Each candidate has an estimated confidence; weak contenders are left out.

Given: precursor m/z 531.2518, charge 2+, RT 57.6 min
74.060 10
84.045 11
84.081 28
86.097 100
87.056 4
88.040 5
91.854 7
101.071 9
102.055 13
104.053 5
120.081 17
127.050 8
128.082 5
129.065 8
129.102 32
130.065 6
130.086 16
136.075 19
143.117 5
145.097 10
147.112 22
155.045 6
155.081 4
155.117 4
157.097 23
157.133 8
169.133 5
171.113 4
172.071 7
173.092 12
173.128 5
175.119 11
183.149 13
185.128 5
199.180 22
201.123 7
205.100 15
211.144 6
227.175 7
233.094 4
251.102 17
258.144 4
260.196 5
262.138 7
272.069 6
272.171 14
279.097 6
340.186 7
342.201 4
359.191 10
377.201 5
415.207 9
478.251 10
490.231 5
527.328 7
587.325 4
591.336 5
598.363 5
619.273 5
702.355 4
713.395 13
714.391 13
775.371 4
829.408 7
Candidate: TMPIEMPDK - 99%
Molecular formula: C45H76N10O15S2
Theoretical neutral mass: 1060.4933 Da
Explained intensity: 46%
Backbone bonds with an ion: 6 of 8
Order not fixed by the main ion series: T1-M2, P3-I4
Matched peaks:
y1+ 147.11
y2+ 262.14
y3+ 359.19
y4+ 490.23
y5+ 619.27
y7+ 829.41
y7++ 415.21
b2+ 233.09
y1-H2O+ 129.10
y1-NH3+ 130.09
a1+ 74.06
a2+ 205.10
int PIE 340.19
immonium E-H2O 84.05
immonium K-NH3 84.08
immonium L/I 86.10
immonium D 88.04
immonium E 102.06
immonium M 104.05

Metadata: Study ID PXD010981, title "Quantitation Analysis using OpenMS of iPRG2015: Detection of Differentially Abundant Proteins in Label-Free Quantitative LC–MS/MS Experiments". The sample is from Saccharomyces cerevisiae. Recorded for this sample: strain: S288c (ATCC 204508); material: tryptic digest of whole cells with spiked-in protein digests; spike-in mixture: sample 1. Cleaved with trypsin. The peptide ions were fragmented by HCD; the mass spectrometer was Q Exactive.